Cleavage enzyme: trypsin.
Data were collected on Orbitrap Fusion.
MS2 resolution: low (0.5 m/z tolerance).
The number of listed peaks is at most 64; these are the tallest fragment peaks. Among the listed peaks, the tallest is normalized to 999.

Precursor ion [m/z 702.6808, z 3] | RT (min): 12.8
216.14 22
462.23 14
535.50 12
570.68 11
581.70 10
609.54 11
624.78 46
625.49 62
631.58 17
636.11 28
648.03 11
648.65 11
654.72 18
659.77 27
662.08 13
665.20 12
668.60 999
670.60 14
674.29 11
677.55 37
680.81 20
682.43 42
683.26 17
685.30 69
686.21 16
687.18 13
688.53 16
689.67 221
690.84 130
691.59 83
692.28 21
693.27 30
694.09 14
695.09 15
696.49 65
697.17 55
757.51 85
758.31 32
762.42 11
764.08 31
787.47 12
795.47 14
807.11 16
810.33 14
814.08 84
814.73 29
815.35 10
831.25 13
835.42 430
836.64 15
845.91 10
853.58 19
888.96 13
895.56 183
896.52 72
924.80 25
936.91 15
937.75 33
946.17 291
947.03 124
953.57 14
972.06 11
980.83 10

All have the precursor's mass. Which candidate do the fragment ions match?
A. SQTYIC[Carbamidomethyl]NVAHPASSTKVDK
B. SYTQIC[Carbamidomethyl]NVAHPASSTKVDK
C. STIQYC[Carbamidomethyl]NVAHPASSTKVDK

Candidate A. The number of matched b and y ions is 12 for A, 9 for B and 8 for C.

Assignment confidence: secure
Assigned peaks:
216.14 → b2
668.60 → y13-H2O²⁺
757.51 → y14²⁺
814.08 → y15²⁺
835.42 → y8
895.56 → y16²⁺
946.17 → y17²⁺